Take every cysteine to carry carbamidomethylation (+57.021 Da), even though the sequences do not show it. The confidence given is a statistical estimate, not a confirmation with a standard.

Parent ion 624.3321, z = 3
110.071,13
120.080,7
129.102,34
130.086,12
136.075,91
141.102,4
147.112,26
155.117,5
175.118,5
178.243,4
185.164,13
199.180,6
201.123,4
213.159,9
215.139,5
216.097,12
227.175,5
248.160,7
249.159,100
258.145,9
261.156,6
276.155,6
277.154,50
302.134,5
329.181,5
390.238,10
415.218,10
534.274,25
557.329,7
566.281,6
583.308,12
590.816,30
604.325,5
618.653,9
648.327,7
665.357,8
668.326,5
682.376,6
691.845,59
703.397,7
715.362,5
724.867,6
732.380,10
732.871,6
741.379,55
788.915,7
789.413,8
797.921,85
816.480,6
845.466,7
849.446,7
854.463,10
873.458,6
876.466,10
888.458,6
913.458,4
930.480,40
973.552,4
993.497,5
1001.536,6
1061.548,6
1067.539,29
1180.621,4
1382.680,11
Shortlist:
* YLLVSDIHGCRPALEK, probability 99%
PTMs: only the fixed ones; Elemental formula: C83H135N23O24S; Error: -1.4 ppm; Residues the ladder does not order: C10-R11, P12-L14
Assignments: y1 147.11; y2 276.16; y5 557.33; y7 873.46; y8 930.48; y9 1067.54; y9++ 534.27; y10 1180.62; y10++ 590.82; y11++ 648.33; y12 1382.68; y12++ 691.85; y13++ 741.38; y14++ 797.92; y15++ 854.46; b2 277.15; b3 390.24; y1-H2O 129.10; y1-NH3 130.09; y2-H2O 258.15; y8-NH3 913.46; y13-H2O++ 732.38; y14-H2O++ 788.92; b13-H2O++ 732.87; b14-H2O++ 789.41; a2 249.16; p-NH3+++ 618.65; int(LV-CO) 185.16; int(LL-CO) 199.18; int(LV) 213.16; int(LL) 227.18; int(VSD) 302.13; int(LVSD) 415.22; H immonium 110.07; Y immonium 136.08

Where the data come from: The sample was sourced from Prevotella intermedia ATCC 25611 = DSM 20706. Sample conditions: strain: ATCC 25611; medium: brain-heart infusion and tryptic soy broth with hemin, vitamin K and cysteine; time: 24 h growth. The digesting enzyme was trypsin. The instrument used was Orbitrap Fusion Lumos.